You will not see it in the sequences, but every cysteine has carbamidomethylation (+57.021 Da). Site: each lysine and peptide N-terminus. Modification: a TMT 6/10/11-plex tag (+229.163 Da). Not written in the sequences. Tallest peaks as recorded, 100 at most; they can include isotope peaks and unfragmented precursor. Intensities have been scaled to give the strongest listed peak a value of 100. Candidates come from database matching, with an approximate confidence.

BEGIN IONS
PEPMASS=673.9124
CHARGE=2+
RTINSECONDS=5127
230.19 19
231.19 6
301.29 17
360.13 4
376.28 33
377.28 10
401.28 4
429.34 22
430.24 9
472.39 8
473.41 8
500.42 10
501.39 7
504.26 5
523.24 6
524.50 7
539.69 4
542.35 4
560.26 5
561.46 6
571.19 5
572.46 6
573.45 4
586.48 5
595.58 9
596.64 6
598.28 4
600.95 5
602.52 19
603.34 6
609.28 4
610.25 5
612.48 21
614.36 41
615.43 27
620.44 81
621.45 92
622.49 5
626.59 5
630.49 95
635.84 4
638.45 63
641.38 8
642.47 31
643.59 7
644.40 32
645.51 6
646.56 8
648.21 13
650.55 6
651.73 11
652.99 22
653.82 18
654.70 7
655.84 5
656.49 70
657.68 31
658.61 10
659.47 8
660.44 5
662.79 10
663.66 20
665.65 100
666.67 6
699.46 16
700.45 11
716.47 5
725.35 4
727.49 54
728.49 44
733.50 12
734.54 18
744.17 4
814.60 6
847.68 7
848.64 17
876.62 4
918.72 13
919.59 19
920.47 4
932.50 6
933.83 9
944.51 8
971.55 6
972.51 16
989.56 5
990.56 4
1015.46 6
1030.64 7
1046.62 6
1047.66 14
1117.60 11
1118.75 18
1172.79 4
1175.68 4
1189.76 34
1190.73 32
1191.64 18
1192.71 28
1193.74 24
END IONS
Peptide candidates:
* AQANLPFK, probability 99%
Molecular formula: C57[13C]8H105N13[15N]2O15 | Calculated mass: 1345.8124 Da | Mass error: -1.6 ppm | Share of listed intensity explained: 22% | Bond coverage: 6 of 7 | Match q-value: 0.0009 | Protein's organism: Homo sapiens | Neutral mass: 1345.810 Da | Order not fixed by the main ion series: P6-F7
Fragment assignments: 301.29 -> b1 | 376.28 -> y1 | 377.28 -> y1 isotope | 401.28 -> a2 | 429.34 -> b2 | 472.39 -> a3 | 500.42 -> b3 | 602.52 -> y3-H2O | 614.36 -> b4 | 620.44 -> y3 | 699.46 -> a5 | 716.47 -> y4-NH3 | 727.49 -> b5 | 733.50 -> y4 | 847.68 -> y5 | 918.72 -> y6 | 971.55 -> b7 | 1046.62 -> y7

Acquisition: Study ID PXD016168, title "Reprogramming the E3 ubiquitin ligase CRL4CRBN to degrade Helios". The material is from Homo sapiens. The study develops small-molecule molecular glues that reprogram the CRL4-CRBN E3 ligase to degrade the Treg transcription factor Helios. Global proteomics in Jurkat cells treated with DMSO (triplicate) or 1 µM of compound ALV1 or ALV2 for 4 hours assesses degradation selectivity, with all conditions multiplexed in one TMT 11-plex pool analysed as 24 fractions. Sample details: run type: fraction series; strain: Jurkat; material: cells; health: T-cell acute lymphoblastic leukemia cell line; time: 4 hours; tmt channels: vehicle (DMSO) x3, ALV1 1 µM, ALV2 1 µM; fraction: 22. Proteins were proteolysed with trypsin. Recorded with CID fragmentation (instrument: Orbitrap Fusion Lumos). Fragment tolerance: 0.5 m/z.